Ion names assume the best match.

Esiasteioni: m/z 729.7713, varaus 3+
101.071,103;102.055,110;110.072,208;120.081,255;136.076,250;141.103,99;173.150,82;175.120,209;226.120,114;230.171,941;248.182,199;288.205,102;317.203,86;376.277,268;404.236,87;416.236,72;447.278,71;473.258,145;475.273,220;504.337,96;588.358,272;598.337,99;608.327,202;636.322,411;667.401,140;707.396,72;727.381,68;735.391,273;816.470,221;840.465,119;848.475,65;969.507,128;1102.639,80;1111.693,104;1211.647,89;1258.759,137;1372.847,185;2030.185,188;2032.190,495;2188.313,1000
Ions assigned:
230.171	intact tag
588.358	b4
376.277	y1
120.081	immonium F
136.076	immonium Y
816.470	b6
475.273	b3
667.401	y3
1258.759	y6
102.055	immonium E
1111.693	y5
101.071	immonium Q
504.337	y2
404.236	b2
317.203	b1
447.278	a3
Candidate: [TMT6plex]-SSAIVEIFSK[TMT6plex]YQK[TMT6plex]
Conf.: 0.99
Alternatives: none close
Modifications: a TMT 6/10/11-plex tag on the N-terminus, a TMT 6/10/11-plex tag on K10 and a TMT 6/10/11-plex tag on K13; Molecular formula: C93[13C]12H170N19[15N]3O27; Theoretical neutral mass: 2186.2919 Da; Mass error: +0.1 ppm; Cleavages seen: 10 of 12; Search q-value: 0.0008; Protein's organism: Homo sapiens; Precursor neutral mass: 2186.292 Da; Residues the ladder does not order: V5-E6, S9-K10

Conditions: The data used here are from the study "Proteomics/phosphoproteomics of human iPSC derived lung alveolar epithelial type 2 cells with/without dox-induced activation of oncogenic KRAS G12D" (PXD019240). The sample comes from Homo sapiens. Tryptic digestion, TMT 10-plex labelling of eight samples, pooling, basic reversed-phase HPLC into 12 fractions; each fraction analysed directly for proteome and after phosphopeptide enrichment; HCD on Q Exactive HF-X; MaxQuant/Andromeda peak lists. The sample: strain: iPSC line with NKX2-1 GFP and SFTPC tdTomato reporters; material: iPSC-derived alveolar epithelial type 2 cells; genotype: doxycycline-inducible KRAS G12D in AAVS1; extract: whole proteome; tmt mix: doxycycline vs vehicle. For digestion, trypsin was used. The instrument in this experiment was Q Exactive HF-X. Where isotope peaks gave a fragment's charge, it was converted to its singly charged m/z.